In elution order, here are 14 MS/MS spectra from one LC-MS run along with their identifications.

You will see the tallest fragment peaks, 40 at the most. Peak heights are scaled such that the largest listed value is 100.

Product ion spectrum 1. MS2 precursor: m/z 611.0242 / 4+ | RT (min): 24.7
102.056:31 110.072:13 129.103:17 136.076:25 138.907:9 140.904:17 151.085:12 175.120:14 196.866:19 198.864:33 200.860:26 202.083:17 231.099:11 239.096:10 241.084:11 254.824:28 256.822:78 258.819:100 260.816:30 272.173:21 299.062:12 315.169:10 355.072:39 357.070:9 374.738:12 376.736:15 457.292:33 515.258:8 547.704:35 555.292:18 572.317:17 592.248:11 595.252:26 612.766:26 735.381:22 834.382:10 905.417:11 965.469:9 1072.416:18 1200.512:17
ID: KRDDTEESQEEETEYDGKPR (0.90)
Theoretical neutral mass: 2440.0626 Da; Protein's organism: Candida albicans; Precursor neutral mass: 2440.068 Da
Labelled peaks: 102.056 immonium E; 136.076 immonium Y; 175.120 y1; 272.173 y2; 457.292 y4; 515.258 b4; 555.292 y5-NH3; 572.317 y5; 735.381 y6; 965.469 y8; 1200.512 b10-H2O

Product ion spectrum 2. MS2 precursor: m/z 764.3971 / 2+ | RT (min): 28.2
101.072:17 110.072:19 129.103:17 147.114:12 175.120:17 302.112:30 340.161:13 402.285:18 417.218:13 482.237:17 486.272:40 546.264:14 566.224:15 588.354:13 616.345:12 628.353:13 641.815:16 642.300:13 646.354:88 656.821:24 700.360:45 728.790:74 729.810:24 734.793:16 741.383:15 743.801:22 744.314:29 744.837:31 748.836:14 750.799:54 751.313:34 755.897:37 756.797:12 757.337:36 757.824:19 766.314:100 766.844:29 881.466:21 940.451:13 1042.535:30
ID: TLRDPQNDADRVK (0.90)
Theoretical neutral mass: 1526.7801 Da; Protein's organism: Candida albicans; Precursor neutral mass: 1526.780 Da
Labelled peaks: 101.072 immonium Q; 129.103 y1-H2O; 147.114 y1; 402.285 y3; 486.272 b4; 588.354 y5; 641.815 b11(2+); 755.897 parent-NH3(2+); 940.451 b8; 1042.535 y9

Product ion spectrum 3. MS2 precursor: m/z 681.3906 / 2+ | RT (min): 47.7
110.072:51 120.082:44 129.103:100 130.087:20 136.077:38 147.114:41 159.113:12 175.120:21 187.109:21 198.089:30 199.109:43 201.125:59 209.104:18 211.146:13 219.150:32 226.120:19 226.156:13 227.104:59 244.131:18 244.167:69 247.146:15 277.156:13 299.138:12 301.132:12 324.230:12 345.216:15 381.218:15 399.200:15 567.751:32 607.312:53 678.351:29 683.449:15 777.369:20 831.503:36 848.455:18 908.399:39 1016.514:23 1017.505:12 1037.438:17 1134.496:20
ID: VSTDKPILYTPK (0.90)
Theoretical neutral mass: 1360.7602 Da; Protein's organism: Candida albicans; Precursor neutral mass: 1360.767 Da
Labelled peaks: 129.103 y1-H2O; 130.087 y1-NH3; 136.077 immonium Y; 147.114 y1; 159.113 a2; 187.109 b2; 226.156 y2-H2O; 244.167 y2; 324.230 internal PIL; 345.216 y3; 831.503 y7
Likely also present: DIPEMGYSAHDK/2 at m/z 681.81, with 399.200 y3; 908.399 y8; 1037.438 y9; 1134.496 y10

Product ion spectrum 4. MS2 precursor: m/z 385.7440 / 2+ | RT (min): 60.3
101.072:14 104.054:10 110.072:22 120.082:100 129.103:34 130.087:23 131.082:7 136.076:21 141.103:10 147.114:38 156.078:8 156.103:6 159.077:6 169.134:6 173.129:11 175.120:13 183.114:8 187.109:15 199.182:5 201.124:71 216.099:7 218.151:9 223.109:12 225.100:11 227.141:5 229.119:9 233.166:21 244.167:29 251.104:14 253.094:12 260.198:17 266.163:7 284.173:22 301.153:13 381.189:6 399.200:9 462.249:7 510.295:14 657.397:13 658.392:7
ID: LSVNLPK (0.98)
Theoretical neutral mass: 769.4698 Da; Protein's organism: Candida albicans; Precursor neutral mass: 769.473 Da
Labelled peaks: 129.103 y1-H2O; 130.087 y1-NH3; 147.114 y1; 173.129 a2; 183.114 b2-H2O; 201.124 b2; 227.141 y2-NH3; 244.167 y2; 301.153 internal SVN; 510.295 b5-NH3; 657.397 y6

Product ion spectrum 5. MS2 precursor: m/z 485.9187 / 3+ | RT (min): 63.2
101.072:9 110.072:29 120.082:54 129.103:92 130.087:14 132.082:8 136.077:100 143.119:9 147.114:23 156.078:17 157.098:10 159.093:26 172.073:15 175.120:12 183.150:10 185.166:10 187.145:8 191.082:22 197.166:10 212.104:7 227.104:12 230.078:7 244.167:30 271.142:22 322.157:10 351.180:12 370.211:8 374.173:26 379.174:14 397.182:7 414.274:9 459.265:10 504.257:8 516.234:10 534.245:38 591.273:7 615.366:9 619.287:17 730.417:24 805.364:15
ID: NGVVIDNPLPSGHH (0.90)
Theoretical neutral mass: 1454.7266 Da; Protein's organism: Candida albicans; Precursor neutral mass: 1454.734 Da
Labelled peaks: 110.072 immonium H; 156.078 y1; 172.073 b2; 271.142 b3; 370.211 b4; 516.234 y5-H2O; 534.245 y5

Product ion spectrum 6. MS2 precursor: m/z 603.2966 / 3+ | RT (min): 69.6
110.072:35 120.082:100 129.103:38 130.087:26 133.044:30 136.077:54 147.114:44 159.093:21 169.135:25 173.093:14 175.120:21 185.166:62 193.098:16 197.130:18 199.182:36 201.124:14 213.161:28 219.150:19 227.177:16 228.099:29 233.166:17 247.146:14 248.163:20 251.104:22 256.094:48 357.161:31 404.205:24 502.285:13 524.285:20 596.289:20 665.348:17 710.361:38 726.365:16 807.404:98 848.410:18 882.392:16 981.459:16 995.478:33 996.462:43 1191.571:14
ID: C(+57.02)PVFISGYHEQELTK (0.90)
Theoretical neutral mass: 1806.8611 Da; Protein's organism: Candida albicans; Precursor neutral mass: 1806.868 Da
Labelled peaks: 110.072 immonium H; 120.082 immonium F; 129.103 y1-H2O; 130.087 y1-NH3; 133.044 a1; 136.077 immonium Y; 147.114 y1; 248.163 y2; 357.161 b3; 596.289 y10(2+); 726.365 y12(2+); 1191.571 y10

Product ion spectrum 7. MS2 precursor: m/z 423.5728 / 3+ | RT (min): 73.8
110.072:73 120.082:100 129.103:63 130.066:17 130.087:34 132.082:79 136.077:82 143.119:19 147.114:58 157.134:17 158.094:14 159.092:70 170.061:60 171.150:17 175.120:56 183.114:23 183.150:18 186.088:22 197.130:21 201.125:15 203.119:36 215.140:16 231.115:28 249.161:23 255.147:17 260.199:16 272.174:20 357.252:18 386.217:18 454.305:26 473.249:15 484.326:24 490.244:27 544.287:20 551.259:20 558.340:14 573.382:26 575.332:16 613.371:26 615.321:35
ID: EIANILAASPNR (0.90)
Theoretical neutral mass: 1267.6884 Da; Protein's organism: Candida albicans; Precursor neutral mass: 1267.697 Da
Labelled peaks: 158.094 y1-NH3; 175.120 y1; 215.140 a2; 386.217 y3; 473.249 y4; 544.287 y5; 615.321 y6

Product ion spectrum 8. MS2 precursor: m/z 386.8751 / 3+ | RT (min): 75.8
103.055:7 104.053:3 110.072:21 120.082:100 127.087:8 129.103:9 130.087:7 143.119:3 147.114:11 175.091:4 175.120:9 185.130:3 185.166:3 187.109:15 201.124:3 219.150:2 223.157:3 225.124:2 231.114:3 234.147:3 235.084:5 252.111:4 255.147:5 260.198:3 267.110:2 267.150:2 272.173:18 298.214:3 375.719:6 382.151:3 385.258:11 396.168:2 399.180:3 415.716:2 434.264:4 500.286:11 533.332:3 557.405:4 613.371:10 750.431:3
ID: FFNHIDIPR (0.99)
Theoretical neutral mass: 1157.5982 Da; Protein's organism: Candida albicans; Precursor neutral mass: 1157.603 Da
Labelled peaks: 110.072 immonium H; 120.082 immonium F; 175.120 y1; 252.111 internal NH; 255.147 y2-NH3; 267.150 a2; 272.173 y2; 375.719 y6(2+); 385.258 y3; 399.180 internal FNH; 500.286 y4; 613.371 y5; 750.431 y6

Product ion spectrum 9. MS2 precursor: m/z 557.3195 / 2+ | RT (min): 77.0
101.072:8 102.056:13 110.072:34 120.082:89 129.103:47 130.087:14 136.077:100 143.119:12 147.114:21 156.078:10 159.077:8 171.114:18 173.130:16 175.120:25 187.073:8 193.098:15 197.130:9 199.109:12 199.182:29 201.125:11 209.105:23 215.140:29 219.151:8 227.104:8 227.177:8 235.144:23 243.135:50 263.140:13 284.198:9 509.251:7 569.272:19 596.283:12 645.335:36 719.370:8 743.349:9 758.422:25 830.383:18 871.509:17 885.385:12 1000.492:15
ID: LEIIGGENLR (0.90)
Theoretical neutral mass: 1112.6190 Da; Protein's organism: Candida albicans; Precursor neutral mass: 1112.624 Da
Labelled peaks: 102.056 immonium E; 175.120 y1; 215.140 a2; 243.135 b2; 645.335 y6; 758.422 y7; 871.509 y8
Likely also present: IGLSFSGGGYR/2 at m/z 557.29, with 171.114 b2; 284.198 b3; 509.251 y5; 596.283 y6; 743.349 y7; 830.383 y8; 1000.492 y10

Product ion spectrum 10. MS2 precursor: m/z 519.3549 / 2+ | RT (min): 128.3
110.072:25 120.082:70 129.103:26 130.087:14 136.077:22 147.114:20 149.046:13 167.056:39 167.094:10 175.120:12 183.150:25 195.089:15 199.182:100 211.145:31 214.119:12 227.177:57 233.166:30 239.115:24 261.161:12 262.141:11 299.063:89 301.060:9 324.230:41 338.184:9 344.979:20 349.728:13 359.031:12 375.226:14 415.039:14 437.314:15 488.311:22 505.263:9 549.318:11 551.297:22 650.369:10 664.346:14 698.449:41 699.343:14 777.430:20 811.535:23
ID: IILPILLDK (0.99)
Theoretical neutral mass: 1036.6896 Da; Protein's organism: Candida albicans; Precursor neutral mass: 1036.695 Da
Labelled peaks: 129.103 y1-H2O; 130.087 y1-NH3; 147.114 y1; 199.182 a2; 227.177 b2; 262.141 y2; 324.230 internal ILP; 349.728 y6(2+); 375.226 y3; 437.314 b4; 488.311 y4; 698.449 y6; 811.535 y7

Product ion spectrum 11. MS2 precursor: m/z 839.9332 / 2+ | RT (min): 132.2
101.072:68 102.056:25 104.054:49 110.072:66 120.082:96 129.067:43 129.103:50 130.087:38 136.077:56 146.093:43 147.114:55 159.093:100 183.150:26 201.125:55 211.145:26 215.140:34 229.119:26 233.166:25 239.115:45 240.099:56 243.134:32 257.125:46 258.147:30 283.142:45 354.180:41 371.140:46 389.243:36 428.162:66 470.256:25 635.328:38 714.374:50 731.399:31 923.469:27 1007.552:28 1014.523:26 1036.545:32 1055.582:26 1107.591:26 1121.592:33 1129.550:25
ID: QQMGLNYLNDILEK (0.90)
Theoretical neutral mass: 1677.8396 Da; Protein's organism: Candida albicans; Precursor neutral mass: 1677.852 Da
Labelled peaks: 101.072 a1; 102.056 immonium E; 104.054 immonium M; 129.103 y1-H2O; 130.087 y1-NH3; 136.077 immonium Y; 147.114 y1; 201.125 internal DI-CO; 215.140 internal LE-CO; 229.119 internal DI; 239.115 b2-H2O; 240.099 b2-NH3; 243.134 internal LE; 257.125 b2; 258.147 y2-H2O; 371.140 b3-NH3; 389.243 y3; 428.162 b4-NH3; 714.374 y6-NH3; 731.399 y6; 1007.552 y8; 1121.592 y9

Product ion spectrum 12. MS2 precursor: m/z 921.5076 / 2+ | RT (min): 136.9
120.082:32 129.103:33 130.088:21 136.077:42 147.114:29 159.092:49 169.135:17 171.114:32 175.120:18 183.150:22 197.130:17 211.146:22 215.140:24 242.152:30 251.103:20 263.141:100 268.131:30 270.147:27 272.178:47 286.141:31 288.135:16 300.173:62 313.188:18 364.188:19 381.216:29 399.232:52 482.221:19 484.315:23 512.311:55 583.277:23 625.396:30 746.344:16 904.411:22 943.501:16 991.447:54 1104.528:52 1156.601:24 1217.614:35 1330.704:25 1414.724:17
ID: IPSTLLILSSAYTYGDK (0.99)
Theoretical neutral mass: 1840.9822 Da; Protein's organism: Candida albicans; Precursor neutral mass: 1841.001 Da
Labelled peaks: 129.103 y1-H2O; 130.088 y1-NH3; 136.077 immonium Y; 147.114 y1; 183.150 a2; 211.146 b2; 268.131 internal PST-H2O; 286.141 internal PST; 381.216 b4-H2O; 484.315 a5; 512.311 b5; 583.277 y5; 625.396 b6; 746.344 y6; 904.411 y8; 991.447 y9; 1104.528 y10; 1217.614 y11; 1330.704 y12

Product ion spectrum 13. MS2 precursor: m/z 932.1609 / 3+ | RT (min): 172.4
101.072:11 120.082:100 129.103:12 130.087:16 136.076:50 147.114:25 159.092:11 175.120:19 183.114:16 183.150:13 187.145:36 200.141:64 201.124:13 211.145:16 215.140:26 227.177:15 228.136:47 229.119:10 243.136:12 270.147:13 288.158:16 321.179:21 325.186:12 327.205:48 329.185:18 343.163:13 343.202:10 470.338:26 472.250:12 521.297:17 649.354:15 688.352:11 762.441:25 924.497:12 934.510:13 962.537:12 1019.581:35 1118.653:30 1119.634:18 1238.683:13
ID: TLNPNFLSGNEFSGVVVGSILQSLSSK (0.90)
Theoretical neutral mass: 2793.4549 Da; Protein's organism: Candida albicans; Precursor neutral mass: 2793.461 Da
Labelled peaks: 101.072 immonium Q; 120.082 immonium F; 129.103 y1-H2O; 130.087 y1-NH3; 147.114 y1; 183.114 internal LS-H2O; 187.145 a2; 200.141 internal LN-CO; 201.124 internal LS; 215.140 b2; 227.177 internal IL; 228.136 internal LN; 270.147 internal SLS-H2O; 288.158 internal SLS; 321.179 y3; 325.186 internal LNP; 329.185 b3; 343.202 internal SGVV; 521.297 y5; 649.354 y6; 762.441 y7; 1019.581 y10; 1118.653 y11

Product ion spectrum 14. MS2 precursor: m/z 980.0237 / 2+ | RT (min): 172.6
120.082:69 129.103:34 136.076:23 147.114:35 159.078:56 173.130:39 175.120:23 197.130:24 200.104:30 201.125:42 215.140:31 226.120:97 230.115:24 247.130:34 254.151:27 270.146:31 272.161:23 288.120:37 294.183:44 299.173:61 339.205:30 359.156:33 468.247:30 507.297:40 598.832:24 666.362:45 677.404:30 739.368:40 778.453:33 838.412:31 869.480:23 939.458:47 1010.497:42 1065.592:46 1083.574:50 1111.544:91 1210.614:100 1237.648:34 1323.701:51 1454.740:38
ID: QAVITNELVDIITGASSLD (0.90)
Theoretical neutral mass: 1958.0208 Da; Protein's organism: Candida albicans; Precursor neutral mass: 1958.033 Da
Labelled peaks: 200.104 b2; 247.130 y2; 299.173 b3; 739.368 b7-NH3; 869.480 b8; 1083.574 b10

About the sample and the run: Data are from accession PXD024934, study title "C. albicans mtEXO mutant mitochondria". This sample is of Candida albicans origin. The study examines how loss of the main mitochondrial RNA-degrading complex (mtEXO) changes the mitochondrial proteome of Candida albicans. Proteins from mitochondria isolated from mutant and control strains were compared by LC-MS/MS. Sample details: material: isolated mitochondria; extract: FASP trypsin digest. The proteins were cleaved with trypsin. The measurements used LTQ Orbitrap Elite as the mass spectrometer and HCD for fragmentation.